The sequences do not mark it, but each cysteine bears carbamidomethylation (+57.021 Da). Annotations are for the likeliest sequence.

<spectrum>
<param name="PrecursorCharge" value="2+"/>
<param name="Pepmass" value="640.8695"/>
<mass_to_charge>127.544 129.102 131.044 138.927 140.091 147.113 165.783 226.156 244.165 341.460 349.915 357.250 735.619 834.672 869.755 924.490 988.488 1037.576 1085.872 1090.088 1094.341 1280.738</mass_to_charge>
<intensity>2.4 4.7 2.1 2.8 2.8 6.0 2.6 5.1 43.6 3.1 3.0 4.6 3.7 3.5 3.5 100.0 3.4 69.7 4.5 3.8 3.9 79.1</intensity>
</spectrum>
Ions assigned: 147.113: y1, 244.165: y2, 357.250: y3, 924.490: b9, 1037.576: b10, 129.102: y1-18, 226.156: y2-18, 1280.738: prec
Putative IDs:
* SGLVQRPADIPK (prob. 0.90)
Modified residues: none
Formula: C56H97N17O17
Monoisotopic mass: 1279.7248 Da
Precursor error: -0.3 ppm
Explained intensity: 87%
Backbone bonds with an ion: 3 of 11
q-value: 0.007
From protein: WW domain-binding protein 11 (LOC113499707, A0A7E5W702)
Position in protein: 505-516
Organism: Trichoplusia ni
Order not shown by the fragments: S1-D9

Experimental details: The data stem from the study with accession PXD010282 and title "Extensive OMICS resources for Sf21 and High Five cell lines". Species in the dataset: Spodoptera frugiperda and Trichoplusia ni. Conditions of this sample: strain: High Five; material: cells; extract: tryptic peptides, high pH reversed-phase prefractionated; method: MaxQuant Andromeda peak list, HCD FTMS. Digestion protease: trypsin. The peak lists were processed by MaxQuant, which moves fragments of known charge to their 1+ m/z.